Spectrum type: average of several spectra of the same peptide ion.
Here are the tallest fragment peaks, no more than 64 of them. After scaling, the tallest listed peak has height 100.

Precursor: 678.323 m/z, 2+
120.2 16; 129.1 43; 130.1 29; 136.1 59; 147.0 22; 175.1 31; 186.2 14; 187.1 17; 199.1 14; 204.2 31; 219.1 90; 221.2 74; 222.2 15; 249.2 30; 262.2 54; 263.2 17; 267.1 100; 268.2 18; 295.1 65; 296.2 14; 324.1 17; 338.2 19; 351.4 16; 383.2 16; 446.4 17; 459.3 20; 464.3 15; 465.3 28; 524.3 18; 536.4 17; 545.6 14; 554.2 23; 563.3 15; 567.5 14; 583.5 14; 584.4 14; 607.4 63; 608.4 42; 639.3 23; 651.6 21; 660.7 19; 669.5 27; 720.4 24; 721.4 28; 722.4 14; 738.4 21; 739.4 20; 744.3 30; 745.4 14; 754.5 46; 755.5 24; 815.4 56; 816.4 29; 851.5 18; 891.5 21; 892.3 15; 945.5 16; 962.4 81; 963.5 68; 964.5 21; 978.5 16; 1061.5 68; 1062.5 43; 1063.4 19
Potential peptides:
1. TFESHFAAGGFGK (secure)
Mods: none
Elemental formula: C63H86N16O18
Theoretical neutral mass: 1354.6306 Da
Cleavages seen: 8 of 12
Interpreted peaks: imm(F) at 120.2; y1-H2O+ at 129.1; y1+ at 147.0; y2-H2O+ at 186.2; y2-NH3+ at 187.1; y2+ at 204.2; a2+ at 221.2; b2+ at 249.2; y3+ at 351.4; y9++ or b8++ at 446.4; b4+ or y5+ at 465.3; y6+ at 536.4; y7+ at 607.4; precursor-H2O++ at 669.5; a6+ at 721.4; y8+ at 754.5; y8+ isotope at 755.5; y9+ or b8+ at 891.5; y10+ at 978.5

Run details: The sample under study is from Zea mays. For these spectra the fragmentation method was HCD. Fragments were measured at unit resolution, so match them within 0.5 m/z.